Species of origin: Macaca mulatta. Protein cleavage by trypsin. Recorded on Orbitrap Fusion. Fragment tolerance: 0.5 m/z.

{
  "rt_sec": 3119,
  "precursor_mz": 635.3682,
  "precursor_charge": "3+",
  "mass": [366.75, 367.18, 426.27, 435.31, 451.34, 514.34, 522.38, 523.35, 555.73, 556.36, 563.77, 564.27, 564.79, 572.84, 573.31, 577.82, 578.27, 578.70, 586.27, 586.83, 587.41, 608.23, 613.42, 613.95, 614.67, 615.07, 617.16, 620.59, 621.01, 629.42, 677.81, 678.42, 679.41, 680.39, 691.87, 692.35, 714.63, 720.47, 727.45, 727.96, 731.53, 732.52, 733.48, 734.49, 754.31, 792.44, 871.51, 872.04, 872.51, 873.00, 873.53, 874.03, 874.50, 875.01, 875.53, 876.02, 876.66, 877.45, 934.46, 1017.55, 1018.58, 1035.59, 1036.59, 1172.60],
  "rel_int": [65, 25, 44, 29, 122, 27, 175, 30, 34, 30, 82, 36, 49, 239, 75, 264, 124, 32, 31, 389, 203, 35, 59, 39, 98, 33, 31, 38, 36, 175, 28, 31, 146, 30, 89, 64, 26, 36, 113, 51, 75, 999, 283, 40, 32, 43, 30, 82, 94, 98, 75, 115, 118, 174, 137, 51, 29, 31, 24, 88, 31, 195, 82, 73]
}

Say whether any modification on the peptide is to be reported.
Yes, modified as follows: a TMTpro tag on the N-terminus, carbamidomethylation on C1 and a TMTpro tag on K12.

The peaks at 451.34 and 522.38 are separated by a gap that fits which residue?
The difference is 71.04, which corresponds to alanine (A), residue mass 71.04.

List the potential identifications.
[+304.2071]-C[+57.0215]ITPTGTHPLAK[+304.2071] (very high, 99%)

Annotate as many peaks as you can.
451.34 (y(1)+) | 522.38 (y(2)+) | 732.52 (y(4)+) | 366.75 (y(4)++) | 435.31 (y(5)++) | 514.34 (y(7)++) | 613.42 (y(9)++) | 720.47 (y(11)++) | 578.27 (b(2)+) | 679.41 (b(3)+) | 877.45 (b(5)+) | 934.46 (b(6)+) | 1035.59 (b(7)+) | 1172.60 (b(8)+) | 586.83 (b(8)++) | 691.87 (b(10)++) | 727.45 (b(11)++) | 1017.55 (b(7)-H2O+) | 577.82 (b(8)-H2O++) | 629.42 (prec-H2O+++) | 523.35 (y(2)+ isotope) | 680.39 (b(3)+ isotope) | 733.48 (y(4)+ isotope) | 1018.58 (b(7)-H2O+ isotope) | 1036.59 (b(7)+ isotope)